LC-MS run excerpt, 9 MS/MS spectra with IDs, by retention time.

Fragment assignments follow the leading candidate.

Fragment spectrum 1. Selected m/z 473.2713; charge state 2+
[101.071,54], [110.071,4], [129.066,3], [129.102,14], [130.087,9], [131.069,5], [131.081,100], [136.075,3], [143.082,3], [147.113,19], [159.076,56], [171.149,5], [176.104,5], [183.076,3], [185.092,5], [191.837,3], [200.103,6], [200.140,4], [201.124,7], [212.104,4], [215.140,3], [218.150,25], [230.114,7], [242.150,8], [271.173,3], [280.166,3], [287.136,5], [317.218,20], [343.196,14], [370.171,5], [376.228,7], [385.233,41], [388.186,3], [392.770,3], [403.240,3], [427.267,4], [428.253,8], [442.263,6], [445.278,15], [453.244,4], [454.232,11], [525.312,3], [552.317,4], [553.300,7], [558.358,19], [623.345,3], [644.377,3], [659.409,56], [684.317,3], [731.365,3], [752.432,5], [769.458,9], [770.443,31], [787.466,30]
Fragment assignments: 147.113 (y1 +K), 218.150 (y2 +A), 317.218 (y3 +V), 445.278 (y4 +Q), 558.358 (y5 +L), 659.409 (y6 +T), 787.466 (y7 +Q), 159.076 (b2 +SA), 287.136 (b3 +Q), 388.186 (b4 +T), 129.102 (y1-H2O), 130.087 (y1-NH3), 200.140 (y2-H2O), 201.124 (y2-NH3), 427.267 (y4-H2O), 428.253 (y4-NH3), 271.173 (y5-NH3++), 769.458 (y7-H2O), 770.443 (y7-NH3), 385.233 (y7-H2O++), 370.171 (b4-H2O), 131.081 (a2), 200.103 (internal AQ), 212.104 (internal QT-H2O), 215.140 (internal TL), 230.114 (internal QT), 242.150 (internal LQ), 343.196 (internal QTL), 442.263 (internal TLQV), 101.071 (immonium Q)
Top hit: SAQTLQVAK [99%]
Mods: none; Intensity explained: 86%; Bonds covered: 7 of 8; Source protein: Coronin (RvY_14371, A0A1D1VT24); Precursor neutral mass: 944.528 Da

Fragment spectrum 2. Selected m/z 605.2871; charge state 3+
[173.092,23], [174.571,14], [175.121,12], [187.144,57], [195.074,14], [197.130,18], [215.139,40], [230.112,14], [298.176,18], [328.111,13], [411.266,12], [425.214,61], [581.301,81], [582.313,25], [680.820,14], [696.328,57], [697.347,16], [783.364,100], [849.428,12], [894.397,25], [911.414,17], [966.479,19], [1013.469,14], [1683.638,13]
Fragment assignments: 175.121 (y1 +R), 425.214 (y3 +SY), 581.301 (y5 +GV), 696.328 (y6 +D), 783.364 (y7 +S), 911.414 (y8 +Q), 215.139 (b2 +LT), 894.397 (y8-NH3), 197.130 (b2-H2O), 298.176 (b3-H2O), 411.266 (b4-H2O), 1013.469 (b9-H2O), 187.144 (a2), 230.112 (internal TQ)
Top hit: LTTIEDETQSDGVSYR [90%]
Mods: none; Intensity explained: 76%; Bonds covered: 7 of 15; Source protein: Cyclase (RvY_15496-1, A0A1D1VZS6); Precursor neutral mass: 1812.839 Da

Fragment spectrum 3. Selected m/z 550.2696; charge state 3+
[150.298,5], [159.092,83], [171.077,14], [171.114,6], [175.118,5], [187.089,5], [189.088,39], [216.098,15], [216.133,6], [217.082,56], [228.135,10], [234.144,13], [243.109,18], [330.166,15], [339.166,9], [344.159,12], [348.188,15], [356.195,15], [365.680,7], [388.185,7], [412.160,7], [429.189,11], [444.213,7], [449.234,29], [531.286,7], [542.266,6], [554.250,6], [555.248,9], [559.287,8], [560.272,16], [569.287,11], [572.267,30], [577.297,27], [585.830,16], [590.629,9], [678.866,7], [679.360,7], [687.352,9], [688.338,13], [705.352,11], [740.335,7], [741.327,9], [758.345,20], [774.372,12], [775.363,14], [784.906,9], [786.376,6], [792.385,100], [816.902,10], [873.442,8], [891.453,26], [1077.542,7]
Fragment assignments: 234.144 (y2 +SK), 348.188 (y3 +N), 449.234 (y4 +T), 577.297 (y5 +Q), 705.352 (y6 +Q), 792.385 (y7 +S), 891.453 (y8 +V), 1077.542 (y9 +W), 217.082 (b2 +SE), 330.166 (b3 +I), 444.213 (b4 +N), 572.267 (b5 +Q), 758.345 (b6 +W), 216.133 (y2-H2O), 559.287 (y5-H2O), 560.272 (y5-NH3), 774.372 (y7-H2O), 775.363 (y7-NH3), 388.185 (y7-NH3++), 873.442 (y8-H2O), 555.248 (b5-NH3), 740.335 (b6-H2O), 741.327 (b6-NH3), 189.088 (a2), 216.098 (internal SQ), 228.135 (internal IN), 243.109 (internal NQ), 344.159 (internal SQQ), 356.195 (internal INQ), 429.189 (internal NQW), 159.092 (immonium W)
Top hit: SEINQWVSQQTNSK [99%]
Mods: none; Intensity explained: 79%; Bonds covered: 11 of 13; Source protein: Serpin domain-containing protein (RvY_14812-1, A0A1D1VZT2); Precursor neutral mass: 1647.787 Da

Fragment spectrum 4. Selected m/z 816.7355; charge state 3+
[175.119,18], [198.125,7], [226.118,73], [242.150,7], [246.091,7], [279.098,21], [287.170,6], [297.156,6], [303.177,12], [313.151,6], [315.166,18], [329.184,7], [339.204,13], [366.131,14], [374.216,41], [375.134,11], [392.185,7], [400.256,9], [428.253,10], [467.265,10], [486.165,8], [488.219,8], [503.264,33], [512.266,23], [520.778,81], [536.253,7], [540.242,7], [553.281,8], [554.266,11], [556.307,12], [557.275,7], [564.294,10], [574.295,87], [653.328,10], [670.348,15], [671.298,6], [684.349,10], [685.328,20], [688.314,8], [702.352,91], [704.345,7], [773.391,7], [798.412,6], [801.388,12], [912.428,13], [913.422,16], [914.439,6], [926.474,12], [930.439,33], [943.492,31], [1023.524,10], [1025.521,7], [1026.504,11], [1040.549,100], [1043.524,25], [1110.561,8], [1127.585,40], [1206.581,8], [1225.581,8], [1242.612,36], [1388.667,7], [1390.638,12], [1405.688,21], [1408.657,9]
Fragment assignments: 175.119 (y1 +R), 303.177 (y2 +Q), 374.216 (y3 +A), 503.264 (y4 +E), 574.295 (y5 +A), 702.352 (y6 +Q), 943.492 (y8 +QL), 1040.549 (y9 +P), 520.778 (y9++), 1127.585 (y10 +S), 564.294 (y10++), 1242.612 (y11 +D), 1405.688 (y12 +Y), 329.184 (b4), 428.253 (b5 +V), 556.307 (b6 +Q), 670.348 (b7 +N), 801.388 (b8 +M), 930.439 (b9 +E), 1043.524 (b10 +I), 1206.581 (b11 +Y), 1408.657 (b13 +DS), 557.275 (y5-NH3), 684.349 (y6-H2O), 685.328 (y6-NH3), 798.412 (y7-NH3), 926.474 (y8-NH3), 1023.524 (y9-NH3), 512.266 (y9-NH3++), 1110.561 (y10-NH3), 1225.581 (y11-NH3), 1388.667 (y12-NH3), 653.328 (b7-NH3), 912.428 (b9-H2O), 913.422 (b9-NH3), 1025.521 (b10-H2O), 1026.504 (b10-NH3), 1390.638 (b13-H2O), 400.256 (a5), 198.125 (internal PQ-CO), 226.118 (internal PQ), 242.150 (internal QL), 246.091 (internal NM), 279.098 (internal YD), 313.151 (internal SPQ), 315.166 (internal SAGV), 339.204 (internal PQL), 366.131 (internal YDS), 375.134 (internal NME), 392.185 (internal IYD), 467.265 (internal PQLQ), 488.219 (internal NMEI)
Top hit: ISAGVQNMEIYDSPQLQAEAQR [99%]
Mods: none; Intensity explained: 93%; Bonds covered: 17 of 21; Source protein: CAHS4 (RvY_00868-1, A0A1D1UP25); Precursor neutral mass: 2447.185 Da

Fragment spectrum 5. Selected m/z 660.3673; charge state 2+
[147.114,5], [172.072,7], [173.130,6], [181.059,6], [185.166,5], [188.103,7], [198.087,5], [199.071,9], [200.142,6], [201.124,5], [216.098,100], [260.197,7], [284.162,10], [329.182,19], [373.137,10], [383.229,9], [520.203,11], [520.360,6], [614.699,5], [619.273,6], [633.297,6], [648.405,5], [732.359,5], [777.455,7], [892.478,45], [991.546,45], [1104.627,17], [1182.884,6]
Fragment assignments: 147.114 (y1 +K), 260.197 (y2 +L), 648.405 (y5 +QFI), 777.455 (y6 +E), 892.478 (y7 +D), 991.546 (y8 +V), 1104.627 (y9 +I), 216.098 (b2 +TN), 329.182 (b3 +I), 198.087 (b2-H2O), 199.071 (b2-NH3), 188.103 (a2), 373.137 (internal DEQ), 520.203 (internal DEQF)
Top hit: TNIVDEQFILK [99%]
Mods: none; Intensity explained: 77%; Bonds covered: 7 of 10; Source protein: Very long-chain specific acyl-CoA dehydrogenase, mitochondrial (RvY_00377-1, A0A1D1UJX8); Precursor neutral mass: 1318.720 Da

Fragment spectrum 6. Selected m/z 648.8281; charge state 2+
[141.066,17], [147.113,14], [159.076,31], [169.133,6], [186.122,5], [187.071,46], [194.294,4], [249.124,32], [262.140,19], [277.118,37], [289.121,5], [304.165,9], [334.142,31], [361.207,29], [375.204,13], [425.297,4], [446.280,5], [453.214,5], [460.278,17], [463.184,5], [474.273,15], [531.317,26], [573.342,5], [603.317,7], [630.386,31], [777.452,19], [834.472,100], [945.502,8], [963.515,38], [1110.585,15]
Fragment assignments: 147.113 (y1 +K), 262.140 (y2 +D), 361.207 (y3 +V), 460.278 (y4 +V), 531.317 (y5 +A), 630.386 (y6 +V), 777.452 (y7 +F), 834.472 (y8 +G), 963.515 (y9 +E), 1110.585 (y10 +F), 187.071 (b2 +GE), 334.142 (b3 +F), 463.184 (b4 +E), 945.502 (y9-H2O), 159.076 (a2), 249.124 (internal EF-CO), 277.118 (internal EF), 304.165 (internal GFV), 375.204 (internal GFVA)
Top hit: GEFEGFVAVVDK [99%]
Mods: none; Intensity explained: 87%; Bonds covered: 10 of 11; Source protein: Dipeptidyl peptidase 3 (RvY_08855-1, A0A1D1V7A5); Precursor neutral mass: 1295.642 Da

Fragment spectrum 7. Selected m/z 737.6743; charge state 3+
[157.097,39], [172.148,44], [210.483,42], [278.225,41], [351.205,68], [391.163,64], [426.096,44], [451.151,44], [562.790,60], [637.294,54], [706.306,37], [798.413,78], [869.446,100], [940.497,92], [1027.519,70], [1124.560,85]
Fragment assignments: 351.205 (y3 +FGK), 798.413 (y7), 869.446 (y8 +A), 940.497 (y9 +A), 1027.519 (y10 +S), 1124.560 (y11 +P), 562.790 (y11++), 391.163 (b3 +FNE), 637.294 (b5 +FV), 451.151 (internal M[Oxidation]STD)
Top hit: FNEFVM[Oxidation]STDPSAAGNYLFGK [90%]
Mods: oxidation on M6; Intensity explained: 74%; Bonds covered: 8 of 19; Source protein: EF-hand domain-containing protein (RvY_16775, A0A1D1VZQ2); Precursor neutral mass: 2210.001 Da

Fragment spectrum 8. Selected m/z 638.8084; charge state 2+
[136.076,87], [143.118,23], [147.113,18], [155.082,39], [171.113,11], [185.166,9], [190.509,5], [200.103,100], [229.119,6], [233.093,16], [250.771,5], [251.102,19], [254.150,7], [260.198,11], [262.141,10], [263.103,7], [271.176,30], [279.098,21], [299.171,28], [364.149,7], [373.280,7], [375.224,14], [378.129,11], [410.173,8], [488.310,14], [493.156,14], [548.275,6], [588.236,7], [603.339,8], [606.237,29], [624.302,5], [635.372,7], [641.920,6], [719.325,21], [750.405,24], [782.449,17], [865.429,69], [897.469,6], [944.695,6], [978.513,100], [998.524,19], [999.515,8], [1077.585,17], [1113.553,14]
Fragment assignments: 147.113 (y1 +K), 262.141 (y2 +D), 375.224 (y3 +L), 488.310 (y4 +I), 635.372 (y5 +F), 782.449 (y6 +F), 897.469 (y7 +D), 998.524 (y8 +T), 1113.553 (y9 +D), 279.098 (b2 +YD), 548.275 (y9-H2O++), 251.102 (a2), 364.149 (internal TDF), 410.173 (internal DFF), 136.076 (immonium Y)
Top hit: YDTDFFILDK [99%]
Mods: none; Intensity explained: 30%; Bonds covered: 9 of 9; Precursor neutral mass: 1275.602 Da
Likely co-fragmented peptide: GAAVLDFDDIIK, 2+, precursor 638.84. Ions: 200.103 (b3), 260.198 (y2), 299.171 (b4), 373.280 (y3), 603.339 (y5), 750.405 (y6), 865.429 (y7), 978.513 (y8), 1077.585 (y9)

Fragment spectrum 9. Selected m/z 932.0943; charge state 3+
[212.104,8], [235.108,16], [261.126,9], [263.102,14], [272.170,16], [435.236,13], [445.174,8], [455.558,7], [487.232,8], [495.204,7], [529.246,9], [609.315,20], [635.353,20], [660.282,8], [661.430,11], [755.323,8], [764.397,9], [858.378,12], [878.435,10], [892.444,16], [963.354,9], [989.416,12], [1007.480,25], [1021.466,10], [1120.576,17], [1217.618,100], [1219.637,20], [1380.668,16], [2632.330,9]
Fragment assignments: 272.170 (y2 +PR), 435.236 (y3 +Y), 635.353 (y5 +TV), 764.397 (y6 +E), 892.444 (y7 +Q), 1007.480 (y8 +D), 1120.576 (y9 +L), 1217.618 (y10 +P), 609.315 (y10++), 1380.668 (y11 +Y), 263.102 (b2 +DF), 235.108 (a2), 212.104 (internal PN), 261.126 (internal YP), 660.282 (internal PYGPNM)
Top hit: DFYPTMPYGPNMYPLDQETVYPR [90%]
Mods: none; Intensity explained: 68%; Bonds covered: 10 of 22; Source protein: Uncharacterized protein (RvY_14811-1, A0A1D1VWA5); Precursor neutral mass: 2793.261 Da

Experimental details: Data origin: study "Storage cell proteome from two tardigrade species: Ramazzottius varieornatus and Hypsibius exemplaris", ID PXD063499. Species in the dataset: Ramazzottius varieornatus and Hypsibius exemplaris. Storage cells from 100 starved adults per replicate isolated in HBSS, filtered (35 µm), processed with iST kit (lysis, trypsin digestion); nanoLC C18 120 min gradient, Orbitrap Exploris 480 with FAIMS (CV -45/-60), DDA HCD. Experimental condition: material: storage cells; treatment: starved 48 h. The digesting enzyme was trypsin. The measurements used Orbitrap Exploris 480 as the mass spectrometer and HCD for fragmentation.